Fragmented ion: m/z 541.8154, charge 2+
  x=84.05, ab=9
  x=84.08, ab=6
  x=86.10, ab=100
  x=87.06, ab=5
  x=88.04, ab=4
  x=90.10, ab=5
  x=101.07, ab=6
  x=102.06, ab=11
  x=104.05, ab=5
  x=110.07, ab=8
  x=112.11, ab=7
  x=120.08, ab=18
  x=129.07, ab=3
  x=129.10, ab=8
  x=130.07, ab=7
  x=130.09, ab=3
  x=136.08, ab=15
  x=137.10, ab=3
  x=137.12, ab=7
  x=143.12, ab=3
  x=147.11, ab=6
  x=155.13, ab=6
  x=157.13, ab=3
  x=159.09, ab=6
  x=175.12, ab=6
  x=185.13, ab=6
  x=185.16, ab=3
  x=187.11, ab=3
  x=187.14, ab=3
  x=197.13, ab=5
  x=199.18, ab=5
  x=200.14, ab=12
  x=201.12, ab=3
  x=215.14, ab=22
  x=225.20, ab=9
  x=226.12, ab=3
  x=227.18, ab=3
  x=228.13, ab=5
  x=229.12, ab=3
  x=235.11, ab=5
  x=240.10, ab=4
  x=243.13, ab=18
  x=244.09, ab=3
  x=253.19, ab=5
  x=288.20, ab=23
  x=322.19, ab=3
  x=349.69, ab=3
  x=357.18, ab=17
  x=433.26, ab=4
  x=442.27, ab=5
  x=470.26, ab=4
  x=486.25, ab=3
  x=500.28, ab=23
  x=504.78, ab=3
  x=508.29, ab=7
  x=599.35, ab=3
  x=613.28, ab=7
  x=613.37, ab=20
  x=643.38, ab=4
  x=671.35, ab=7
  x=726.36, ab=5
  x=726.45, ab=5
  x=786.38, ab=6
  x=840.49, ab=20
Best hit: LENILPDLR (almost certain, 99%)
Modifications: none | Formula: C48H83N13O15 | Backbone bonds with an ion: 6 of 8 | Precursor neutral mass: 1081.616 Da | Order not fixed by the main ion series: L1-E2, P6-D7
Fragment annotation: 84.05 -> imm. E-H2O; 86.10 -> imm. L/I; 87.06 -> imm. N; 88.04 -> imm. D; 102.06 -> imm. E; 175.12 -> y1; 199.18 -> int. IL-CO; 200.14 -> int. NI-CO; 201.12 -> int. DL-CO; 215.14 -> a2; 227.18 -> int. IL; 228.13 -> int. NI; 229.12 -> int. DL; 243.13 -> b2; 244.09 -> int. EN; 288.20 -> y2; 357.18 -> b3; 442.27 -> a4; 470.26 -> b4; 500.28 -> y4; 613.37 -> y5; 726.45 -> y6; 840.49 -> y7

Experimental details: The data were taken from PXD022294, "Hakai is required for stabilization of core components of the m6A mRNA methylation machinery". In terms of species, the sample is from Drosophila melanogaster. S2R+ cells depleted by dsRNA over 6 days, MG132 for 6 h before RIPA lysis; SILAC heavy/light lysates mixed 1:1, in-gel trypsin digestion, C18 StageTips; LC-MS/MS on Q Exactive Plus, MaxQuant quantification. The sample: strain: S2R+; material: cells; silac mix: Hakai knockdown (heavy) vs lacZ control knockdown (light), forward. Digestion of the proteins employed trypsin. The fragmentation method was HCD, and the measurements were made on Q Exactive Plus.